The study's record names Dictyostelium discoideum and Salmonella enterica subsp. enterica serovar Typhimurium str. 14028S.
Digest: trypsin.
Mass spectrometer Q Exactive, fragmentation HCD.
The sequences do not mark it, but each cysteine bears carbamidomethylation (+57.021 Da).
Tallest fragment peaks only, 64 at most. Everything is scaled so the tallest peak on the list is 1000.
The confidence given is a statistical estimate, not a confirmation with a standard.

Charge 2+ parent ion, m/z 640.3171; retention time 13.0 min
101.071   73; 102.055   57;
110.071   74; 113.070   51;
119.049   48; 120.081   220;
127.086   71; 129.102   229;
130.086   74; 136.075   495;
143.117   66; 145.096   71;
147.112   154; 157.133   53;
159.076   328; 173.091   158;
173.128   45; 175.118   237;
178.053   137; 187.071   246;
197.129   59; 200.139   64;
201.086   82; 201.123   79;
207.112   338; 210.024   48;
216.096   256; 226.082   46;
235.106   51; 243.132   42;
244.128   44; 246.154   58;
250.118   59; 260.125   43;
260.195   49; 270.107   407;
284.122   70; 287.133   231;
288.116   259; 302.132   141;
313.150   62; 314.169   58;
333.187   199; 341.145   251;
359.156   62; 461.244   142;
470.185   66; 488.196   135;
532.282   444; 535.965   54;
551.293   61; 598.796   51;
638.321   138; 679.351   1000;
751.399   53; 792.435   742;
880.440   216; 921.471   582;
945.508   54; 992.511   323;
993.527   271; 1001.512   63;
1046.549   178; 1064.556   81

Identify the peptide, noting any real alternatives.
{"DATAEIFAQSAR": "99%"}

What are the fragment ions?
101.071 Imm-Q, 102.055 Imm-E, 120.081 Imm-F, 145.096 int AT-CO, 159.076 a2, 173.091 int AT, 175.118 y1, 187.071 b2, 201.086 int AE, 216.096 int QS, 243.132 int EI, 244.128 int ATA, 246.154 y2, 260.125 a3, 270.107 b3-H2O, 284.122 int TAE-H2O, 287.133 int AQS, 288.116 b3, 302.132 int TAE, 314.169 int AEI, 333.187 y3, 341.145 b4-H2O, 359.156 b4, 461.244 y4, 470.185 b5-H2O, 488.196 b5, 532.282 y5, 679.351 y6, 792.435 y7, 921.471 y8, 992.511 y9

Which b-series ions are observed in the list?
b2, b3, b4 and b5.

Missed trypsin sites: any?
Count: 0.

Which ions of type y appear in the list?
y1, y2, y3, y4, y5, y6, y7, y8 and y9.